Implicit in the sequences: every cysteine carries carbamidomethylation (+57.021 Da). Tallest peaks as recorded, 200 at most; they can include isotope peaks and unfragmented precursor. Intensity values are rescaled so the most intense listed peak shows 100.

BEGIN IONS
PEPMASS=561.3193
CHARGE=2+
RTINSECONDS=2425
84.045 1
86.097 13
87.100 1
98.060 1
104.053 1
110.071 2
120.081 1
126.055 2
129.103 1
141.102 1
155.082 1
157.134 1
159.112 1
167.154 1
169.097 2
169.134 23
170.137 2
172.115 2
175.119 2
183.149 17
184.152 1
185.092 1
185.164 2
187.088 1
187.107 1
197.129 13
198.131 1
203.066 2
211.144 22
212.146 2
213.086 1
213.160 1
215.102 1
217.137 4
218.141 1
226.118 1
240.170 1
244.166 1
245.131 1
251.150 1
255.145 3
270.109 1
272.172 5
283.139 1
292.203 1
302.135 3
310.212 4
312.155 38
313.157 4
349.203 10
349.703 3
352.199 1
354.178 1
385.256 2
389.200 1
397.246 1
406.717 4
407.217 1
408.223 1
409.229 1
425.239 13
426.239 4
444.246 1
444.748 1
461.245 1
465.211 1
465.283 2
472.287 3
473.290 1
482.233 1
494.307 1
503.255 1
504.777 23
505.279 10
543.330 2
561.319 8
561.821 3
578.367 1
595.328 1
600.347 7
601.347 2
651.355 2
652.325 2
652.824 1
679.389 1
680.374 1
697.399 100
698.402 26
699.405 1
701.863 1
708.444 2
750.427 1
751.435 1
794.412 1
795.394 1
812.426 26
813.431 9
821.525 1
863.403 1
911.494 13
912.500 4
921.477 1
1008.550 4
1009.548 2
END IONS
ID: LPVDPGASLPR - high, 99%
PTMs: none; Elemental formula: C50H84N14O15; Mass error: -0.0 ppm; Share of listed intensity explained: 89%; Bond coverage: 10 of 10; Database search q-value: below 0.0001; From protein: 3-oxoacyl-[acyl-carrier-protein] synthase 1 (Beta-ketoacyl-ACP synthase 1) (KAS 1) (fabF, Q0RJL7); Protein positions: 41-51; Taxon: Frankia alni; Neutral mass: 1120.624 Da; Order not fixed by the main ion series: none
Fragment annotation: 86.097 [imm L/I], 87.100 [imm L/I 13C], 155.082 [PG internal], 169.134 [PV-CO internal], 170.137 [PV-CO internal 13C], 175.119 [y(1)+], 183.149 [a(2)+], 184.152 [a(2)+ 13C], 185.092 [DP-CO internal], 187.107 [VD-CO internal], 197.129 [PV internal], 198.131 [PV internal 13C], 211.144 [b(2)+], 212.146 [b(2)+ 13C], 213.086 [DP internal], 215.102 [VD internal], 226.118 [PGA internal], 255.145 [y(2)-NH3+], 270.109 [DPG internal], 272.172 [y(2)+], 292.203 [b(3)-H2O+], 310.212 [b(3)+], 312.155 [PVD internal], 313.157 [PVD internal 13C], 349.203 [y(7)++], 349.703 [y(7)++ 13C], 385.256 [y(3)+], 397.246 [a(4)+], 406.717 [y(8)++], 407.217 [y(8)++ 13C], 425.239 [b(4)+], 426.239 [b(4)+ 13C], 472.287 [y(4)+], 473.290 [y(4)+ 13C], 504.777 [y(10)++], 505.279 [y(10)++ 13C], 543.330 [y(5)+], 561.319 [p++], 561.821 [p++ 13C], 600.347 [y(6)+], 601.347 [y(6)+ 13C], 679.389 [y(7)-H2O+], 680.374 [y(7)-NH3+], 697.399 [y(7)+], 698.402 [y(7)+ 13C], 699.405 [y(7)+ 13C2], 794.412 [y(8)-H2O+], 795.394 [y(8)-NH3+], 812.426 [y(8)+], 813.431 [y(8)+ 13C], 911.494 [y(9)+], 912.500 [y(9)+ 13C], 1008.550 [y(10)+], 1009.548 [y(10)+ 13C]
Looks chimeric with: SDVITIHLPK [z=2] - 203.066 [b(2)+], 244.166 [y(2)+], 302.135 [b(3)+], 494.307 [y(4)+], 708.444 [y(6)+], 821.525 [y(7)+]

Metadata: The sample was prepared from Frankia alni ACN14a. Experimental condition: strain: ACN14a. The proteins underwent trypsin digestion. The instrument in this experiment was Q Exactive.